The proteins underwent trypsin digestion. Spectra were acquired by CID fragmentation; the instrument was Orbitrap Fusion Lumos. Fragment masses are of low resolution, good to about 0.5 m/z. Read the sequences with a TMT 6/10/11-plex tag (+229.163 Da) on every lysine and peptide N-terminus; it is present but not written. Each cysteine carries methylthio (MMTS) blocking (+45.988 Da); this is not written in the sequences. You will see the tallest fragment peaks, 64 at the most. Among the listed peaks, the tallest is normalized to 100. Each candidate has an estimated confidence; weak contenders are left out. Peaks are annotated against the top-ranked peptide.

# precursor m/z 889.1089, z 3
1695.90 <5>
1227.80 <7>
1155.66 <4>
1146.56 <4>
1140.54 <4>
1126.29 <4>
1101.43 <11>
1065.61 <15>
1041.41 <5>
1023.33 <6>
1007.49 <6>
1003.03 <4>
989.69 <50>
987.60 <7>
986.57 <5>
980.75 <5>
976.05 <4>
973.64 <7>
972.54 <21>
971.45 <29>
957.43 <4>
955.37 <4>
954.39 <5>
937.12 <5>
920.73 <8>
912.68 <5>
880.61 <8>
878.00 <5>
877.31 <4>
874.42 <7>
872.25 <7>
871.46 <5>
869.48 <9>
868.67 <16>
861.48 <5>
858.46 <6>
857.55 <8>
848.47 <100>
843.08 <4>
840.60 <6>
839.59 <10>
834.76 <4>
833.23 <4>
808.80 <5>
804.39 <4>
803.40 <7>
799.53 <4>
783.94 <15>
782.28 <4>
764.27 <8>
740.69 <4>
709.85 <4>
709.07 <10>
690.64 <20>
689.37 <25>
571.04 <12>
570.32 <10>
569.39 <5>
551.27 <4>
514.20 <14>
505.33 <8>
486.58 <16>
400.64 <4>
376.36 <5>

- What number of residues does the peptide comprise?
  Peptide length = 19 residues.

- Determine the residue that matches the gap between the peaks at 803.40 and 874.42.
  Taking the difference yields 71.02, in agreement with alanine (A), residue mass 71.04.

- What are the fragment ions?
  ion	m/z
y1	376.36
y2	505.33
y4	689.37
y5	803.40
y6	874.42
y7	971.45
y7²⁺	486.58
y13²⁺	877.31
b5	799.53
b7²⁺	514.20
b8²⁺	570.32
b10²⁺	709.07
y6-NH3	857.55
y7-NH3	954.39
y13-H2O²⁺ or y13-NH3²⁺	868.67
y5+i	804.39
y7+i	972.54

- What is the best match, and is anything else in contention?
  AHTPYINIYNCEPANPSEK 99%

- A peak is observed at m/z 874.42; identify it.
  m/z: 874.42 | Ion: y6 | Description: the last 6 residues (ANPSEK), charge 1+

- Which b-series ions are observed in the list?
  b5, b7, b8 and b10.